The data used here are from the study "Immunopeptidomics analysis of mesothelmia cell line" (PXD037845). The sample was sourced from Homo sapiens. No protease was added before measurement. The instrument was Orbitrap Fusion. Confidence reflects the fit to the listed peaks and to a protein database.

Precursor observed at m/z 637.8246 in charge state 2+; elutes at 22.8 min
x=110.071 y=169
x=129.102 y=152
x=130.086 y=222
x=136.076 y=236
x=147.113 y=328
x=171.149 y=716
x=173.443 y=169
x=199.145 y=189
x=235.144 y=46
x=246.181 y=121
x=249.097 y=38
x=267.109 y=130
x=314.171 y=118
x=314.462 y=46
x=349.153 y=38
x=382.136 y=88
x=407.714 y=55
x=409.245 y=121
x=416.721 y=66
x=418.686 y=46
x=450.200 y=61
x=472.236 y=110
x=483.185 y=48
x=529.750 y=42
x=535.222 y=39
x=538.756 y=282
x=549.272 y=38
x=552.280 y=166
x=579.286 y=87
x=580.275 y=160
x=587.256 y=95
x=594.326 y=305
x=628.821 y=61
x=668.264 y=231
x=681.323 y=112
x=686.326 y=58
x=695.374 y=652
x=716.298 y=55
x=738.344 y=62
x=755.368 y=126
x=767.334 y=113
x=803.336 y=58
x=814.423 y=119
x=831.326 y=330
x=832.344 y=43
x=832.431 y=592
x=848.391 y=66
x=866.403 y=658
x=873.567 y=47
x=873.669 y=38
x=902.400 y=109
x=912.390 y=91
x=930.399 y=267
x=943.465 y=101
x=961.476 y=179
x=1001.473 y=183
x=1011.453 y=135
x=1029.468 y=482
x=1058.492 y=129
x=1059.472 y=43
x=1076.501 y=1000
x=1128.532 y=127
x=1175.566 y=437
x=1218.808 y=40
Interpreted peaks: 147.113 y1, 246.181 y2, 409.245 y3, 594.326 y5, 695.374 y6, 832.431 y7, 416.721 y7^2+, 961.476 y8, 1076.501 y9, 538.756 y9^2+, 1175.566 y10, 199.145 b2, 314.171 b3, 580.275 b5, 681.323 b6, 738.344 b7, 866.403 b8, 1029.468 b9, 1128.532 b10, 129.102 y1-H2O, 130.086 y1-NH3, 814.423 y7-H2O, 407.714 y7-H2O^2+, 943.465 y8-H2O, 472.236 y8-H2O^2+, 1058.492 y9-H2O, 1059.472 y9-NH3, 529.750 y9-H2O^2+, 579.286 y10-H2O^2+, 848.391 b8-H2O, 1011.453 b9-H2O, 171.149 a2, 552.280 a5, 1001.473 a9, 628.821 precursor-H2O^2+, 249.097 int(EH-H2O), 267.109 int(EH), 349.153 int(GQY), 382.136 int(DEH), 450.200 int(TGQY), 483.185 int(DEHT), 110.071 imm. H, 136.076 imm. Y
Candidate sequences:
1. VVDEHTGQYVK	confident, 99%
PTMs: none
Precursor error: +3.4 ppm
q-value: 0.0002
From protein: Jouberin (AHI1, Q8N157)
Precursor neutral mass: 1273.635 Da